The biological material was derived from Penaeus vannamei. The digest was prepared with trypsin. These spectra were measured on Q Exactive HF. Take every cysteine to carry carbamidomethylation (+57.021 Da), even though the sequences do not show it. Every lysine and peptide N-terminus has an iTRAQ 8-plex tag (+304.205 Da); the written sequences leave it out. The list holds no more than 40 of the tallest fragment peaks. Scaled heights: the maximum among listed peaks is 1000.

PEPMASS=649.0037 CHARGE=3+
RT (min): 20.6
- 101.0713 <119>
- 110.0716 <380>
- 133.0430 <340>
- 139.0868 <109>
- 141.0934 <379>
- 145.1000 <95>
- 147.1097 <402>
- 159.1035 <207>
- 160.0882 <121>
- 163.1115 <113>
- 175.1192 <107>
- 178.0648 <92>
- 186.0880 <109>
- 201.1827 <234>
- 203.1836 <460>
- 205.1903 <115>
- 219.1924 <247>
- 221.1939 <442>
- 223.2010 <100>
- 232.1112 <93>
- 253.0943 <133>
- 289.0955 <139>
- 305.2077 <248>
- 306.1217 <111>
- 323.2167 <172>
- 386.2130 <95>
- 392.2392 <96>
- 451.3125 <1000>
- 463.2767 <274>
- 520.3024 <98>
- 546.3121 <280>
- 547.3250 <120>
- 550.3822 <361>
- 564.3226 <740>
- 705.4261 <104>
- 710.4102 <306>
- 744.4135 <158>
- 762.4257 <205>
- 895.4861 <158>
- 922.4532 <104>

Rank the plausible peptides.
SATPTCQGQCVK
Est. probability: 99%

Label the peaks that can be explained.
immonium Q (101.07), immonium C(cam) (133.04), int. CQ (289.10), intact tag (305.21), b1 (392.24), y1 (451.31), b2 (463.28), b3-18 (546.31), y2 (550.38), b3 (564.32), y3 (710.41), b5-18 (744.41), b5 (762.43), y5 (895.49), b6 (922.45)

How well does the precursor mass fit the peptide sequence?
Taking 649.0079 as the calculated m/z, the error equals -6.5 ppm.

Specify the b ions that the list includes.
b1, b2, b3, b5 and b6.

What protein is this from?
Uncharacterized protein (C7M84_006141, A0A3R7PS80), residues 363 to 374.

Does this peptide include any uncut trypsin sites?
Missed cleavages: none.